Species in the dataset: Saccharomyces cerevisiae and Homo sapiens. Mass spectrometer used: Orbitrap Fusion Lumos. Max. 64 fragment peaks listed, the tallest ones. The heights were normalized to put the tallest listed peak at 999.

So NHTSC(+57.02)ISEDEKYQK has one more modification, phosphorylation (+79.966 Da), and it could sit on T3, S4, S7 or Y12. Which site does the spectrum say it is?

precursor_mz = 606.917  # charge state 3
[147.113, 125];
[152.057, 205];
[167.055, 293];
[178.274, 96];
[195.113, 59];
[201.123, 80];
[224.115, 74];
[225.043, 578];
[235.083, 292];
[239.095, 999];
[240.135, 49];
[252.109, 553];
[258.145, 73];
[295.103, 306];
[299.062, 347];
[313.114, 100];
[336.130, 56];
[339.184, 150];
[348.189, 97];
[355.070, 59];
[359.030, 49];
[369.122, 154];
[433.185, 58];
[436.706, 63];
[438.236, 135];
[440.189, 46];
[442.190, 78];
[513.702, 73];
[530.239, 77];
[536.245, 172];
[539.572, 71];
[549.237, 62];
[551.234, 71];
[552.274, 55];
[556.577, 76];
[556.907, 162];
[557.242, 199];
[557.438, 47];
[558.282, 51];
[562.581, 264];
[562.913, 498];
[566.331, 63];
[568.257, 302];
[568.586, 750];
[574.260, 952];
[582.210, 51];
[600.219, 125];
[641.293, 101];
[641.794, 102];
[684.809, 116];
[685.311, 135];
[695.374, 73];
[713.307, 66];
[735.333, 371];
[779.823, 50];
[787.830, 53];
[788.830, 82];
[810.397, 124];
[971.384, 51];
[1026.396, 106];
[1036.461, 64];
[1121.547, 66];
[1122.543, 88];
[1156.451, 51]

The modification lies on S7, hence NHTSC(+57.02)IS(+79.97)EDEKYQK. The ions b4 at 440.189, b5 at 600.219 and b6 at 713.307 fit S7 and not S4. When tested against b4 at 440.189, b5 at 600.219 and b6 at 713.307, the placement at S7 holds and the placement at T3 does not. Compatible with y5(2+) at 348.189, y3 at 438.236 and y6 at 810.397: S7. Not compatible: Y12.

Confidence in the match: confident, 99%
Fragment assignments: y1 (147.11), y3 (438.24), y4 (566.33), y5 (695.37), y5(2+) (348.19), y6 (810.40), b2 (252.11), b4 (440.19), b5 (600.22), b6 (713.31), y2-NH3 (258.15), y5-H2O(2+) (339.18), y9-H3PO4 (1121.55), y10-H3PO4(2+) (641.29), y11-H3PO4(2+) (684.81), y12-H3PO4(2+) (735.33), b2-NH3 (235.08), b3-NH3 (336.13), b5-H2O (582.21), b9-H3PO4 (1026.40), b9-H3PO4(2+) (513.70), b13-H3PO4(2+) (787.83), a2 (224.12), a6 (685.31), p-H3PO4(3+) (574.26), y10-H3PO4(2+) iso1 (641.79), y9-H3PO4 iso1 (1122.54)